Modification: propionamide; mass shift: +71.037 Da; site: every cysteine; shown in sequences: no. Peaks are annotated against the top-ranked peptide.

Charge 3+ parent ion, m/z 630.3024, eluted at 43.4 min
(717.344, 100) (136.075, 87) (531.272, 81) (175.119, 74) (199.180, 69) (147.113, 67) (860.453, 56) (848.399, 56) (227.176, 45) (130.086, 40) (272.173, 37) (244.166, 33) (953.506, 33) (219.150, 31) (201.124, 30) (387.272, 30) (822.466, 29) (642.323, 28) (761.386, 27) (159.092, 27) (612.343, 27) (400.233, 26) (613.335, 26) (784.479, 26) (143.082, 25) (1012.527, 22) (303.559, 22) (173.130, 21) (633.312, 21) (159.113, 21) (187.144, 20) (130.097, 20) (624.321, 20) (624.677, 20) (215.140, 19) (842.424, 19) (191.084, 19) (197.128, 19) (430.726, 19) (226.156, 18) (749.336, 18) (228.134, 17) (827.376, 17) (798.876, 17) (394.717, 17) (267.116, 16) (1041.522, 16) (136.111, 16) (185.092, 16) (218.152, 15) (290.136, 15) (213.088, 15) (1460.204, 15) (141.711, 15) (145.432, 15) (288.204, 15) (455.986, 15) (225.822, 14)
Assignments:
175.119 y1 +R
272.173 y2 +P
400.233 y3 +Q
531.272 y4 +M
717.344 y5 +W
848.399 y6 +M
842.424 b9
1041.522 b11 +AQ
159.092 W immonium
Interpretation: KAPSVMNGGAQMWMQPR
Match probability: 0.90
Elemental formula: C80H129N25O22S3
Theoretical neutral mass: 1887.8906 Da
Precursor mass error: -2.8 ppm
Intensity explained: 26%
Bonds covered: 7 of 16
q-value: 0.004
Precursor neutral mass: 1887.885 Da

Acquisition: The sample was taken from Bos taurus. Recorded for this sample: strain: German Holstein; material: kidney cortex and medulla; medium: total mixed ration, 15% crude protein. Proteins were subjected to digestion with trypsin. Acquired on Q Exactive HF.